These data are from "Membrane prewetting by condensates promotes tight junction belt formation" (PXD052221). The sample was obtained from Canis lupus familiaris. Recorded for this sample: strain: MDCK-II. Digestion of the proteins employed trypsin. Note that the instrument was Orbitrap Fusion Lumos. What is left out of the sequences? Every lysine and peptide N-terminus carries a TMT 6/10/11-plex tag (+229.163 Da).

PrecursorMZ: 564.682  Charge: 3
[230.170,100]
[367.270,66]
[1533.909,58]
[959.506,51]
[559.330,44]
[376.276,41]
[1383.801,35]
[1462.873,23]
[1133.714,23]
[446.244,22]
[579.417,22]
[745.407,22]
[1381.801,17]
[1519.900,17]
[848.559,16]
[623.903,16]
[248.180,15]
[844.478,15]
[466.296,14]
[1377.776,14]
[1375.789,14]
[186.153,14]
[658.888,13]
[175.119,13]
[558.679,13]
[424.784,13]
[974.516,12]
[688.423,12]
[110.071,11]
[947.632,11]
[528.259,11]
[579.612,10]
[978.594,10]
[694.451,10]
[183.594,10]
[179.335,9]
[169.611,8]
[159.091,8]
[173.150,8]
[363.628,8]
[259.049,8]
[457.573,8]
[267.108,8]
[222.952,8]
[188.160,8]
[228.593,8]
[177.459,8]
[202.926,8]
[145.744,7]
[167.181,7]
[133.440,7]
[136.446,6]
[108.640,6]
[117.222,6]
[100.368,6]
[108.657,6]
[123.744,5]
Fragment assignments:
- tag ion, 230.170
- y2++, 367.270
- b6, 959.506
- b3, 559.330
- y1, 376.276
- y5, 1133.714
- b2, 446.244
- b4, 745.407
- y3, 848.559
- y6++, 623.903
- b5, 844.478
- b7++, 658.888
- prec-H2O+++, 558.679
- y3++, 424.784
- y7++, 688.423
- y4, 947.632
- immonium W, 159.091
Peptide call: SELWVDKK
Confidence in the match: 0.99
Alternative assignments: none
Modifications: only the fixed ones | Calculated mass: 1691.0226 Da | Intensity explained: 50% | Bond coverage: 7 of 7 | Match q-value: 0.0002 | Measured neutral mass: 1691.024 Da | Stretches of unproven order: none